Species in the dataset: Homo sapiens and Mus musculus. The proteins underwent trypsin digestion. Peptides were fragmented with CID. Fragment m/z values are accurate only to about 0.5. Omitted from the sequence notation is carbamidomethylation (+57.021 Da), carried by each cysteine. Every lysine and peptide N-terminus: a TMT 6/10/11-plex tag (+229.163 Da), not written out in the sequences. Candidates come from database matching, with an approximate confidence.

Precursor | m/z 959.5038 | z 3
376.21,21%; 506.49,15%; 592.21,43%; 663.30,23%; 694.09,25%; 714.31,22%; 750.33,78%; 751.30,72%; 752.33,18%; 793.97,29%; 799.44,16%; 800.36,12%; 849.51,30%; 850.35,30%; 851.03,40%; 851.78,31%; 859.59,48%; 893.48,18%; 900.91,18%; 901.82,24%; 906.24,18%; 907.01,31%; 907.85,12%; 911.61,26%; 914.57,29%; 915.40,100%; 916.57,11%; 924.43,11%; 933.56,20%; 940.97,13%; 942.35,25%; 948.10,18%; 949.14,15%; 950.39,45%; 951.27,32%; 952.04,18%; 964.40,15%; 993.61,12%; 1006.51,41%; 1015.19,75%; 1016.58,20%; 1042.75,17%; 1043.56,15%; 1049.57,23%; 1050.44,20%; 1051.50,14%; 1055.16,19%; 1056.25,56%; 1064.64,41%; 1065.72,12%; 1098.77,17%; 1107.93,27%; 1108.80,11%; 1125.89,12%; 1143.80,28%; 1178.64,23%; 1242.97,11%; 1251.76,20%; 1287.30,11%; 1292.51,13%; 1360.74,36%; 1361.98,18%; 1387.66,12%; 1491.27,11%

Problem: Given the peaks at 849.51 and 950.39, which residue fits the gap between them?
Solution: Here the gap is 100.88, a match for threonine (T) with its residue mass of 101.05.

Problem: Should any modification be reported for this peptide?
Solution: No reportable modification.

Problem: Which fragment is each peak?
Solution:
376.21: y1
592.21: y3
663.30: y4
750.33: y5
799.44: b4
849.51: y6
850.35: b12++
914.57: b13++
950.39: y7
951.27: y7 isotope
964.40: b14++
1049.57: y8
1055.16: b16-H2O++
1107.93: b17++

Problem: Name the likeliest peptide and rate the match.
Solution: RNWISENQEAQNQVTVSASEK (0.99)

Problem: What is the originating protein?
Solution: PEX5-related protein (Pex5l, Q8C437, Mus musculus), residues 234 to 254.